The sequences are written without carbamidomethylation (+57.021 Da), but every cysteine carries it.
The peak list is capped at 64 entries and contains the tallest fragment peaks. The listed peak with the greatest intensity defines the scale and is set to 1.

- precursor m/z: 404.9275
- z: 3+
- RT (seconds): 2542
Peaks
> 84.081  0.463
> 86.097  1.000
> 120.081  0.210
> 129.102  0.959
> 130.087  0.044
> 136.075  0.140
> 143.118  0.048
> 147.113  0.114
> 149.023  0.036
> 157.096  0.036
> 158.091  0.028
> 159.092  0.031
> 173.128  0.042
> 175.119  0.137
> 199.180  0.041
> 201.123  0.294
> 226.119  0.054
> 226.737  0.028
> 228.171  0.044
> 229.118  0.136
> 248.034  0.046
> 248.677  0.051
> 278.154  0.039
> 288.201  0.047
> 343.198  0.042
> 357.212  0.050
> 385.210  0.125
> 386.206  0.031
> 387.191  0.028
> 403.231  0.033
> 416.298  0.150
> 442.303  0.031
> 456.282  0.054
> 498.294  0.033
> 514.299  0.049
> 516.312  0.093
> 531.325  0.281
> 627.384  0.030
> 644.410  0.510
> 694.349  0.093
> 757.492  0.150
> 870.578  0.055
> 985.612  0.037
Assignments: 84.081 immonium K-NH3, 86.097 immonium L/I, 129.102 y1-H2O, 130.087 y1-NH3, 147.113 y1, 201.123 DL-CO internal, 228.171 b2, 229.118 DL internal, 343.198 b3, 357.212 KDL internal, 416.298 y3, 456.282 b4, 514.299 y4-NH3, 531.325 y4, 627.384 y5-NH3, 644.410 y5, 757.492 y6, 870.578 y7, 985.612 y8
Proposed peptides:
1. VKDLIIDRLK: almost certain
PTMs: none | Formula: C55H101N15O15 | Precursor mass error: +0.4 ppm | Matched intensity: 75% | Bonds covered: 7 of 9 | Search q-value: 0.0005 | Precursor neutral mass: 1211.761 Da | Residues whose order the peaks leave open: V1-K2, R8-L9

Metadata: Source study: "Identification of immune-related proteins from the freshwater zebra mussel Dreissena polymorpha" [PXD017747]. The sample comes from Dreissena polymorpha. The peptides come from proteins digested with trypsin. Source instrument: Q Exactive HF.